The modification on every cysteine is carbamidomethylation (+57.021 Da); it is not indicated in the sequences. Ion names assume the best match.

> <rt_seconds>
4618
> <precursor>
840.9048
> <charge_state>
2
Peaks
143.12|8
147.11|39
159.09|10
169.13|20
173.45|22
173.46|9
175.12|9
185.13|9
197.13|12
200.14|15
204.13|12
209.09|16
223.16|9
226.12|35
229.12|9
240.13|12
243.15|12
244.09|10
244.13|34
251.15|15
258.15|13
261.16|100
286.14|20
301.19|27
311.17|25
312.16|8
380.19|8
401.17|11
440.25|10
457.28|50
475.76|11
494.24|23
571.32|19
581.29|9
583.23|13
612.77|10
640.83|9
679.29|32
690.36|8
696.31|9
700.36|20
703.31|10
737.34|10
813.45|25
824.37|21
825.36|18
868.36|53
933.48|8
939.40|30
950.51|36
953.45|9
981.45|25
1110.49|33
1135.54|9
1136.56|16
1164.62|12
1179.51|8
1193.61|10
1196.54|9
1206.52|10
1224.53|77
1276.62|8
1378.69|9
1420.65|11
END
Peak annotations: y1 +K 147.11 | y2 +N 261.16 | y4 +PV 457.28 | y5 +N 571.32 | y6 +E 700.36 | y7 +I 813.45 | y8 +H 950.51 | y8^2+ 475.76 | y10 +GW 1193.61 | y11^2+ +S 640.83 | b3 +N(+0.98)GI 286.14 | b4 +D 401.17 | b8 868.36 | b9 +I 981.45 | b10 +E 1110.49 | b11 +N 1224.53 | b11^2+ 612.77 | b13 +PV 1420.65 | y2-H2O 243.15 | y2-NH3 244.13 | y4-NH3 440.25 | y8-NH3 933.48 | b11-H2O 1206.52 | a3 258.15 | a9 953.45 | a11 1196.54 | internal PV-CO 169.13 | internal PV 197.13 | internal HI-CO 223.16 | internal ID 229.12 | internal EN 244.09 | internal HI 251.15 | internal NPV 311.17 | internal HIE 380.19 | internal HIEN 494.24 | immonium W 159.09
Proposed sequence: N(+0.98)GIDSGWHIENPVNK
Posterior probability: 98%
Bond coverage: 10 of 14
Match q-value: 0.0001
Species: Fusobacterium nucleatum
Precursor neutral mass: 1679.795 Da
Order not fixed by the main ion series: N1-I3, G6-W7, P12-V13

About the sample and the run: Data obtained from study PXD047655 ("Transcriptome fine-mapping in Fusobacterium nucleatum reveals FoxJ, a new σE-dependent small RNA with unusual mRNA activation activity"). Species of origin: Fusobacterium nucleatum subsp. nucleatum ATCC 23726. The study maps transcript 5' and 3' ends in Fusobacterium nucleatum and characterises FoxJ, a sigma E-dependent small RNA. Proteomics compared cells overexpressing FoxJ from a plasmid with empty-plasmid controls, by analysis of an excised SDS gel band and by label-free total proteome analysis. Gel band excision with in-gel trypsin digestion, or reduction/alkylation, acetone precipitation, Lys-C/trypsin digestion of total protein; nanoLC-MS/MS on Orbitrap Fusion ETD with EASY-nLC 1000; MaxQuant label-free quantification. Recorded for this sample: strain: ATCC 23726; material: cells; genome: NZ_CP028109.1. Cleavage enzyme: trypsin. Which instrument and fragmentation? Orbitrap Fusion and HCD.